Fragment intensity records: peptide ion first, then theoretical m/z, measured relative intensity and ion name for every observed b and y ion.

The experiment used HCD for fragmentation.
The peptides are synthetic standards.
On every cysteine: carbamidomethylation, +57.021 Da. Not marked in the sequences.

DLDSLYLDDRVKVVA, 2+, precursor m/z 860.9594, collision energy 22
189.123 2 y2
229.118 5 b2
288.192 4 y3
344.145 6 b3
416.287 5 y4
431.177 10 b4
515.355 1 y5
544.261 11 b5
589.332 3 y10²⁺
645.874 2 y11²⁺
671.456 6 y6
689.390 14 y12²⁺
707.325 10 b6
717.367 11 b12²⁺
746.904 8 y13²⁺
766.901 100 b13²⁺
786.483 8 y7
803.446 10 y14²⁺
816.436 79 b14²⁺
820.409 6 b7
901.510 8 y8
935.436 3 b8
1014.594 8 y9
1050.463 3 b9
1177.658 10 y10
1206.564 2 b10
1290.742 2 y11
1305.632 8 b11
1433.727 5 b12

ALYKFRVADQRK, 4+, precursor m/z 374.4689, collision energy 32
147.113 5 y1
185.128 5 b2
216.140 4 y3²⁺
303.214 3 y2
340.530 1 y8³⁺
383.228 3 y9³⁺
398.221 1 b10³⁺
431.272 58 y3
436.757 5 y7²⁺
437.582 6 y10³⁺
475.285 1 b8²⁺
510.291 100 y8²⁺
546.299 4 y4
574.338 52 y9²⁺
617.337 5 y5
655.870 16 y10²⁺
716.405 5 y6

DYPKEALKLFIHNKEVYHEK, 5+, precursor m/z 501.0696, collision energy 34
147.113 68 y1
207.111 9 y3²⁺
276.155 41 y2
279.098 29 b2
338.177 6 y5²⁺
395.200 13 y9³⁺
413.214 73 y3
432.895 7 y10³⁺
466.745 12 y7²⁺
481.917 14 y11³⁺
519.612 23 y12³⁺
523.767 29 y8²⁺
562.310 22 y13³⁺
576.278 63 y4
592.296 99 y9²⁺
648.838 42 y10²⁺
666.698 31 y16³⁺
675.346 47 y5
709.397 50 y17³⁺
722.373 100 y11²⁺
778.915 70 y12²⁺
804.389 55 y6
842.962 21 y13²⁺
932.484 21 y7
935.023 13 y15²⁺
1046.526 25 y8
1183.585 11 y9

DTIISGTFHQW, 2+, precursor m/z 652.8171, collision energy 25
205.097 3 y1
217.082 16 b2
330.166 48 b3
333.156 3 y2
443.250 16 b4
470.215 8 y3
488.238 4 y8²⁺
530.282 6 b5
544.780 5 y9²⁺
617.283 6 y4
718.331 6 y5
775.352 34 y6
862.384 100 y7
975.468 57 y8
1088.552 7 y9
1100.537 2 b10